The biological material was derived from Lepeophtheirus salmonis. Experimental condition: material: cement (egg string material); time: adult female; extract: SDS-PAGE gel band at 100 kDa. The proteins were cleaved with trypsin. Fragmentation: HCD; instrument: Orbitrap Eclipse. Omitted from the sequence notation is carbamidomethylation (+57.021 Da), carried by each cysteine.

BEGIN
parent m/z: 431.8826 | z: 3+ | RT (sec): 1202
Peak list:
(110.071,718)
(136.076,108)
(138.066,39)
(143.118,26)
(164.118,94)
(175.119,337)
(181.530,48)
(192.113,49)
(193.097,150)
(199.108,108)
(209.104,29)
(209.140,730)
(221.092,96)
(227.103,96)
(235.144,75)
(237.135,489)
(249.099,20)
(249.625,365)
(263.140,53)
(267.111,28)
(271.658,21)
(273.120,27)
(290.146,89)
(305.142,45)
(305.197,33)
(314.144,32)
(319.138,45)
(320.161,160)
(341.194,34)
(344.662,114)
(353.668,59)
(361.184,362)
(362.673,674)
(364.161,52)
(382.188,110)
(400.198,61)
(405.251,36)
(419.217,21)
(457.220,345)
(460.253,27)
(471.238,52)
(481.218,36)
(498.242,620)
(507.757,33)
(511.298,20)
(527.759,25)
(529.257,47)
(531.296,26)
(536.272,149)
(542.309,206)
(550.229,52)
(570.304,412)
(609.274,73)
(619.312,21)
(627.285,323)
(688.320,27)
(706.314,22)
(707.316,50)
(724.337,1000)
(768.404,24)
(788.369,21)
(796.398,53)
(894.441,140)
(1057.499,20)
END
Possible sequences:
* HVYGIPEHADR [99%]
Modified residues: none
Monoisotopic mass: 1292.6262 Da
Error: -0.2 ppm
Matched intensity: 90%
Cleavages seen: 9 of 10
Measured neutral mass: 1292.626 Da
Peak annotations: 724.34 y6 | 209.14 a2 | 110.07 Imm-H | 362.67 y6^2 | 498.24 y4 | 237.14 b2 | 570.30 b5 | 249.63 y4^2 | 361.18 y3 | 457.22 b4 | 175.12 y1 | 627.29 y5 | 542.31 a5 | 320.16 int. VYG | 193.10 int. YG-CO | 894.44 y8 | 382.19 b3-H2O | 199.11 int. PE-CO | 136.08 Imm-Y | 221.09 int. YG | 227.10 int. PE | 290.15 y2 | 235.14 int. VY-CO | 609.27 y5-H2O | 400.20 b3 | 353.67 y6-H2O^2 | 796.40 b7 | 263.14 int. VY | 364.16 int. PEH | 550.23 int. PEHAD | 707.32 y6-NH3 | 529.26 y9^2 | 305.14 y5-H2O^2 | 481.22 y4-NH3 | 314.14 y5^2 | 209.10 int. HA | 267.11 int. EH | 273.12 y2-NH3 | 768.40 a7 | 419.22 y7^2 | 1057.50 y9 | 249.10 int. EH-H2O